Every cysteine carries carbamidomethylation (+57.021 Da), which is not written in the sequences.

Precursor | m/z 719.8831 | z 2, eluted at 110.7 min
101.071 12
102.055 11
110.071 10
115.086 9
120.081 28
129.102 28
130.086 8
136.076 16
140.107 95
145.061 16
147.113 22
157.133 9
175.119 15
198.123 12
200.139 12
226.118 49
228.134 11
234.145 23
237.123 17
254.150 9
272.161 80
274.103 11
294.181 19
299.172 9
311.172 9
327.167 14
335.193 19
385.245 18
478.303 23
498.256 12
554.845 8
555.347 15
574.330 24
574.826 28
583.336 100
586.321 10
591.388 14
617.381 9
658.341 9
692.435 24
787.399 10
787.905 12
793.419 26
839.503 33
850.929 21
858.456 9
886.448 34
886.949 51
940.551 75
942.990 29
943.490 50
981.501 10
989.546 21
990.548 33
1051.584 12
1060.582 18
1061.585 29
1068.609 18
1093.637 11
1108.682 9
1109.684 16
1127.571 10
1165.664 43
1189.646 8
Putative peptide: SGEPQTFTLK[Propionyl]FK
Confidence: 0.90
Modifications: propionylation on K10; Formula: C67H103N15O20; Calculated monoisotopic mass: 1437.7504 Da; Error: +0.9 ppm; Organism: Homo sapiens; Residues the ladder does not order: S1-G2
Labelled peaks: 583.336 (y9++) | 940.551 (y7) | 1165.664 (y9) | 839.503 (y6) | 129.102 (y1-H2O) | 574.826 (y9-NH3++) | 120.081 (Imm-F) | 574.330 (y9-H2O++) | 692.435 (y5) | 478.303 (y3) | 147.113 (y1) | 294.181 (y2) | 1068.609 (y8) | 145.061 (b2) | 591.388 (y4) | 327.167 (internal-PQT) | 101.071 (Imm-Q) | 1051.584 (y8-NH3) | 102.055 (Imm-E) | 274.103 (b3) | 1127.571 (b10-H2O) | 130.086 (y1-NH3)

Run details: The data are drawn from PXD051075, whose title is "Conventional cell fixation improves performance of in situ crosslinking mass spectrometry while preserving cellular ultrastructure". Species listed for the study: Escherichia coli and Homo sapiens. Sample conditions: strain: A549; material: cells; treatment: 4% formaldehyde fixation; dose: 1 mM labeling reagent; time: 30 min labeling; medium: Ham's F-12K with 10% FBS. The digesting enzyme was trypsin. Instrument: Orbitrap Eclipse, HCD.